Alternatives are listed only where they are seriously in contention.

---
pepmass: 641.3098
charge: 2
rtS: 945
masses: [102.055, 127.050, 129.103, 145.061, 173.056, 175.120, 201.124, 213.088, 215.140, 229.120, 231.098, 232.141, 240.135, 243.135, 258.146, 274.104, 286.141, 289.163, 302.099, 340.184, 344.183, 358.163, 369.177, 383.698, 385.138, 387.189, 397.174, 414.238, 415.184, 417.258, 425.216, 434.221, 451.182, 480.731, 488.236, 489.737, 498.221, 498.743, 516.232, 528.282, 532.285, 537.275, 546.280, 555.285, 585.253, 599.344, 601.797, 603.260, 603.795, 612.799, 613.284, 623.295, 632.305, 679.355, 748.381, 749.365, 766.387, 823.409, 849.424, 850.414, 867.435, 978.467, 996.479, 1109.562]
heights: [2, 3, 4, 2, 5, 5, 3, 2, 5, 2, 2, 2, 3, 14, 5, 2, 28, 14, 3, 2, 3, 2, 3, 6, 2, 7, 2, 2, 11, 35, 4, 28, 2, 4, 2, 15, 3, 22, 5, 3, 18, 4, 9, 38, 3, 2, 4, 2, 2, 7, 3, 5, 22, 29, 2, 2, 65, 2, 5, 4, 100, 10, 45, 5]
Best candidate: GDLETSFDKGGR
Conf.: confident
Modified residues: none | Elemental formula: C53H84N16O21 | Theoretical neutral mass: 1280.5997 Da | Bonds covered: 11 of 11 | Order not fixed by the main ion series: none
Identified fragments: y8 (867.435) | y7 (766.387) | y9 (996.479) | y10++ (555.285) | y4 (417.258) | y6 (679.355) | y8++ (434.221) | b3 (286.141) | prec-H2O++ (632.305) | y9++ (498.743) | y5 (532.285) | y9-H2O++ (489.737) | internal LE (243.135) | y3 (289.163) | b4 (415.184) | y9-H2O (978.467) | y10-H2O++ (546.280) | y11++ (612.799) | a4 (387.189) | y7++ (383.698) | b5 (516.232) | y10 (1109.562) | y1 (175.120) | y8-H2O (849.424) | b2 (173.056) | a3 (258.146) | internal LE-CO (215.140) | y8-NH3 (850.414) | y8-H2O++ (425.216) | b5-H2O (498.221) | b6-H2O (585.253) | internal DL-CO (201.124) | internal LET (344.183) | internal ET (231.098) | y11-H2O++ (603.795) | y7-NH3 (749.365) | internal ET-H2O (213.088) | y6++ (340.184) | imm(E) (102.055) | b6 (603.260) | y2 (232.141) | y7-H2O (748.381) | internal DL (229.120) | internal TSFD (451.182) | a2 (145.061) | internal DLE (358.163) | b4-H2O (397.174) | a5 (488.236)

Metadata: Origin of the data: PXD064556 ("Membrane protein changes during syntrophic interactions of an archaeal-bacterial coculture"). Species listed for the study: Nitratidesulfovibrio vulgaris str. Hildenborough and Methanococcus maripaludis S2. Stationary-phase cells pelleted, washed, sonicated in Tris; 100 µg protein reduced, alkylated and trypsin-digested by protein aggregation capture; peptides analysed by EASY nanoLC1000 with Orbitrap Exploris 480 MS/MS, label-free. Sample conditions: material: whole cells; medium: CCMA medium, anaerobic, 37 °C; time: stationary phase. Proteolysis: trypsin. Spectra from Orbitrap Exploris 480, fragmentation method HCD.